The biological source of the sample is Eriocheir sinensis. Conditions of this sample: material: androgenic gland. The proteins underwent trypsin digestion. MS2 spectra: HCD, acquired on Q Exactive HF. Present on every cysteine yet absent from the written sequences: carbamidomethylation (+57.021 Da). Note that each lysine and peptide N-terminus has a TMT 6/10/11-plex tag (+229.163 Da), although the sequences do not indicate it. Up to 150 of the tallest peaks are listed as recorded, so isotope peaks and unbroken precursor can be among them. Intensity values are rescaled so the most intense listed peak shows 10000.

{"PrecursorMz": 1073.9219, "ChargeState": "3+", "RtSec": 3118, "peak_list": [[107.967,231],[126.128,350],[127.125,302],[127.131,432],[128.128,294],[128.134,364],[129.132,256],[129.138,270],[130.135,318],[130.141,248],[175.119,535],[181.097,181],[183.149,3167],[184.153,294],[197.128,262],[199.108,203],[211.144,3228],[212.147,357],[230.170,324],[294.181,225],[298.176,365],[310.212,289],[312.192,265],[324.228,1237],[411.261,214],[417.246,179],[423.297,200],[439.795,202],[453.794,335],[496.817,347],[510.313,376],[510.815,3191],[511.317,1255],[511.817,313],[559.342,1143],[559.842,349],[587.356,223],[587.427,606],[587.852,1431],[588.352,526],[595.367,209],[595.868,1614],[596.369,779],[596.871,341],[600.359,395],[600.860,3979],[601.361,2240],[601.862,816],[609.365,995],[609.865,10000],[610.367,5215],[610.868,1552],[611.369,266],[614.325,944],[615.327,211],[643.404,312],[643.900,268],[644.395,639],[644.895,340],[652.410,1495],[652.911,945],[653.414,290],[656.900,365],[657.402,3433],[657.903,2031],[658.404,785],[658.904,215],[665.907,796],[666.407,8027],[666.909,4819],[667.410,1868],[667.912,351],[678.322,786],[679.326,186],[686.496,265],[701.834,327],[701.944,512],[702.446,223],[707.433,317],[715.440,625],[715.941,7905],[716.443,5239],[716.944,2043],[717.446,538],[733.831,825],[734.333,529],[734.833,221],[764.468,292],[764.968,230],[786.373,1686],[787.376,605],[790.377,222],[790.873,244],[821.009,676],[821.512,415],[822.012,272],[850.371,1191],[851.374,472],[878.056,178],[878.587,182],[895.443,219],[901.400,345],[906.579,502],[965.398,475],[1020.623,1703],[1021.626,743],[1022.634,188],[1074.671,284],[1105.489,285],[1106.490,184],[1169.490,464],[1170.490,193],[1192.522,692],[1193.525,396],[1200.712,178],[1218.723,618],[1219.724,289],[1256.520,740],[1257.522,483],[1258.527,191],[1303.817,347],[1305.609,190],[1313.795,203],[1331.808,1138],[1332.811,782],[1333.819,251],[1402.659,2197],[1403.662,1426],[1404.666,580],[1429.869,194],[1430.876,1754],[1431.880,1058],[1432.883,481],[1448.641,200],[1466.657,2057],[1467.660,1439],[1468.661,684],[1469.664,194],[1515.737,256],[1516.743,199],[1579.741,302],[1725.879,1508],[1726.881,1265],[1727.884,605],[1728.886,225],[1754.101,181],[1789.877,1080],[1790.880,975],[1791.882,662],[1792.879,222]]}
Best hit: KVGYNPTIVPILPISGFN(+0.98)GDNM(+15.99)LER, firm, 99%
PTMs: deamidation on N18 and oxidation on M22
Elemental formula: C140[13C]8H237N33[15N]2O42S
Error: +0.7 ppm
Matched intensity: 89%
Protein match: Elongation factor 1-alpha (A0A2D1N515)
Interpreted peaks: 609.87 [b7++], 666.41 [b8++], 715.94 [b9++], 716.44 [b9++ isotope], 610.37 [b7++ isotope], 666.91 [b8++ isotope], 600.86 [b7-H2O++], 657.40 [b8-H2O++], 211.14 [int(PI)], 510.82 [b5++], 183.15 [int(PI-CO)], 601.36 [b7-H2O++ isotope], 1402.66 [y13-CH4SO], 1466.66 [y13], 716.94 [b9++ 2nd isotope], 657.90 [b8-H2O++ isotope], 667.41 [b8++ 2nd isotope], 1430.88 [b9], 1020.62 [b5], 786.37 [y7-CH4SO], 610.87 [b7++ 2nd isotope], 1725.88 [y16-CH4SO], 1467.66 [y13 isotope], 1403.66 [y13-CH4SO isotope], 1726.88 [y16-CH4SO isotope], 511.32 [b5++ isotope], 324.23 [int(PIL)], 850.37 [y7], 559.34 [b6++], 1331.81 [b8], 1789.88 [y16], 1431.88 [b9 isotope], 1790.88 [y16 isotope], 614.33 [y5-CH4SO], 733.83 [y13++], 601.86 [b7-H2O++ 2nd isotope], 678.32 [y5], 658.40 [b8-H2O++ 2nd isotope], 1332.81 [b8 isotope], 1021.63 [b5 isotope], 1256.52 [y11], 1192.52 [y11-CH4SO], 1468.66 [y13 2nd isotope], 821.01 [b11++], 1791.88 [y16 2nd isotope], 1218.72 [b7], 587.43 [b1], 1727.88 [y16-CH4SO 2nd isotope], 787.38 [y7-CH4SO isotope], 1404.67 [y13-CH4SO 2nd isotope], 717.45 [b9++ 3rd isotope], 175.12 [y1], 734.33 [y13++ isotope], 906.58 [b4], 1257.52 [y11 isotope], 1432.88 [b9 2nd isotope], 965.40 [y8], 851.37 [y7 isotope], 1169.49 [y10], 127.13 [reporter ion], 821.51 [b11++ isotope], 1193.53 [y11-CH4SO isotope], 298.18 [int(PIS)], 128.13 [reporter ion], 212.15 [int(PI) isotope], 667.91 [b8++ 3rd isotope], 126.13 [reporter ion], 559.84 [b6++ isotope], 1303.82 [a8], 901.40 [y8-CH4SO], 453.79 [b4++], 701.83 [y13-CH4SO++], 230.17 [intact tag], 130.14 [reporter ion], 707.43 [b9-NH3++], 511.82 [b5++ 2nd isotope], 127.13 [reporter ion], 1579.74 [y14], 128.13 [reporter ion], 184.15 [int(PI-CO) isotope], 764.47 [b10++], 310.21 [int(IVP)], 1219.72 [b7 isotope], 1105.49 [y10-CH4SO], 822.01 [b11++ 2nd isotope], 129.14 [reporter ion], 611.37 [b7++ 3rd isotope], 312.19 [int(PTI)], 686.50 [b2], 197.13 [int(VP)], 129.13 [reporter ion], 1515.74 [y14-CH4SO], 1333.82 [b8 2nd isotope], 130.14 [reporter ion], 790.87 [y14++ isotope], 764.97 [b10++ isotope], 294.18 [int(PTI-H2O)], 1728.89 [y16-CH4SO 3rd isotope], 1792.88 [y16 3rd isotope], 790.38 [y14++], 734.83 [y13++ 2nd isotope], 895.44 [y16++], 658.90 [b8-H2O++ 3rd isotope], 411.26 [int(PTIV)], 615.33 [y5-CH4SO isotope], 199.11 [int(PT)], 1313.80 [b8-H2O], 423.30 [int(IVPI)], 1448.64 [y13-H2O], 1516.74 [y14-CH4SO isotope], 1469.66 [y13 3rd isotope], 1170.49 [y10 isotope], 1258.53 [y11 2nd isotope], 1305.61 [y12-CH4SO], 1022.63 [b5 2nd isotope], 679.33 [y5 isotope], 1106.49 [y10-CH4SO isotope], 878.59 [a4], 181.10 [int(PT-H2O)], 1754.10 [b12], 417.25 [y3], 1200.71 [b7-H2O]